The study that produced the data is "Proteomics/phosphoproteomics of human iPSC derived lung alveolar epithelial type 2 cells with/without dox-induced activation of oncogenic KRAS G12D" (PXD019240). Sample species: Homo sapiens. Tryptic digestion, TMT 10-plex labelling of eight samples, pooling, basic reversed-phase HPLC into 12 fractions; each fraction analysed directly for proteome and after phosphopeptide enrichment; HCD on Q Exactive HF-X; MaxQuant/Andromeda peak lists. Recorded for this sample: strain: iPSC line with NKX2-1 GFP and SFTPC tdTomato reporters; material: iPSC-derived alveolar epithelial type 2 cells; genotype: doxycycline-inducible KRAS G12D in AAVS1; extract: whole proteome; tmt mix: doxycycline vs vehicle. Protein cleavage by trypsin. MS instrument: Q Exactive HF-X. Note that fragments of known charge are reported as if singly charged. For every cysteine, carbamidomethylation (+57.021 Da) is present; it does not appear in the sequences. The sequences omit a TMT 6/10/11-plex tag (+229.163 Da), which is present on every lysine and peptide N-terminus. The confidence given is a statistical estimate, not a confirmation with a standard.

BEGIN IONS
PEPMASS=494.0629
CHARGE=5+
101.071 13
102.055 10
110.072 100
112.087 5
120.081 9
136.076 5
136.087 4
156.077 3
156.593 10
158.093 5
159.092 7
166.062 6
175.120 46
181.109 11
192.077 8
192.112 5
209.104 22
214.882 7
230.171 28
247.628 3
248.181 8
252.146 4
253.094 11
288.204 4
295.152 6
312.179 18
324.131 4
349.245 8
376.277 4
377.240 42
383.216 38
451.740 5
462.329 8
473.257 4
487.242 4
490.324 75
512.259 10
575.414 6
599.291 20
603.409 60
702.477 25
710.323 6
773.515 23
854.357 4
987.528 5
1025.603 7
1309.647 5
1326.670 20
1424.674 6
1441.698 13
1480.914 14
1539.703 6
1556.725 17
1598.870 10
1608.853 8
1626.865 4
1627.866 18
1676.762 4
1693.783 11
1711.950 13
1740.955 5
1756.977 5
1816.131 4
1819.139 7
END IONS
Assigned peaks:
101.071  imm(Q)
102.055  imm(E)
110.072  imm(H)
112.087  imm(R-NH3)
120.081  imm(F)
156.593  y2 2+
158.093  y1-NH3
159.092  imm(W)
175.120  y1
181.109  internal AH-CO
192.112  y3 2+
209.104  internal AH
230.171  whole tag
247.628  y4-H2O 2+
253.094  internal HD
295.152  y2-NH3
312.179  y2
324.131  internal AHD
349.245  a1
377.240  b1
383.216  y3
462.329  a2
487.242  internal GRWS
490.324  b2
512.259  y4
575.414  a3
599.291  y5
603.409  b3
702.477  b4
710.323  y6-NH3
773.515  b5
1025.603  b7
1309.647  y11-NH3
1326.670  y11
1424.674  y12-NH3
1441.698  y12
1539.703  y13-NH3
1556.725  y13
1598.870  a12
1608.853  b12-H2O
1626.865  b12
1676.762  y14-NH3
1693.783  y14
Plausible peptides: {"FLIVAHDDGRWSLQSEAHR": "confident"}
Mods: only the fixed ones
Molecular formula: C107[13C]4H169N32[15N]O31
Intensity explained: 85%
Cleavages seen: 14 of 18
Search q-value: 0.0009
Protein match: Fascin (FSCN1, Q16658)
Measured neutral mass: 2465.278 Da
Residues the ladder does not order: G9-S12, L13-Q14